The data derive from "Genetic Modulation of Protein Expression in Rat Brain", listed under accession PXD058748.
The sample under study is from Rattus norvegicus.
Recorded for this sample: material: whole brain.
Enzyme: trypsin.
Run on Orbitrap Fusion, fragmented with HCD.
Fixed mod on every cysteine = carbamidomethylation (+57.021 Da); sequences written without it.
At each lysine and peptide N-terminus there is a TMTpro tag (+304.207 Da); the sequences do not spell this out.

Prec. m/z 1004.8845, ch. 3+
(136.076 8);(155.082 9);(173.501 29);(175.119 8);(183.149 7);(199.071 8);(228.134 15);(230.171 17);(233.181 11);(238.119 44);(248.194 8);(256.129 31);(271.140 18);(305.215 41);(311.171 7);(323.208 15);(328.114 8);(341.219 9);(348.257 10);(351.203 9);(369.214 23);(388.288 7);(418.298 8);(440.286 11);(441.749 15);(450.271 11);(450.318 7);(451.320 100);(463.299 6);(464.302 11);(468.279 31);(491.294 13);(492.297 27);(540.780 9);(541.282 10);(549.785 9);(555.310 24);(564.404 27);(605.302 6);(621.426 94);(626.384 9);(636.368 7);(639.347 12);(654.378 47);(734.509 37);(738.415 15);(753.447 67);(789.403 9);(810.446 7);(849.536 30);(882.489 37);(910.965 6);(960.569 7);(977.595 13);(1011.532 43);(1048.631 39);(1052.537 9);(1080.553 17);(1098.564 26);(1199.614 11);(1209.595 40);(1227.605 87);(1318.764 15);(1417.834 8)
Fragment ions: Imm-Y (136.076); internal-PG (155.082); internal-PGT-H2O (238.119); internal-PGT (256.129); internal-VGN (271.140); cleaved tag (305.215); internal-PGTL (369.214); a1 (440.286); y1 (451.320); b1 (468.279); b2 (555.310); y2 (564.404); y3 (621.426); a3 (626.384); b3-H2O (636.368); b3 (654.378); y4 (734.509); b4 (753.447); y5 (849.536); b5 (882.489); y6-NH3 (960.569); y6 (977.595); b6 (1011.532); y7 (1048.631); b7-H2O (1080.553); b7 (1098.564); a8 (1199.614); b8-H2O (1209.595); b8 (1227.605); y10 (1318.764); y11 (1417.834)
ID: YSVVEESEPGTLVGNVAQDLGLK 0.99
Molecular formula: C121[13C]14H220N28[15N]4O44 | Calculated monoisotopic mass: 3011.6312 Da | Backbone bonds with an ion: 17 of 22 | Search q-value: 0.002 | Species: Rattus norvegicus | Measured neutral mass: 3011.632 Da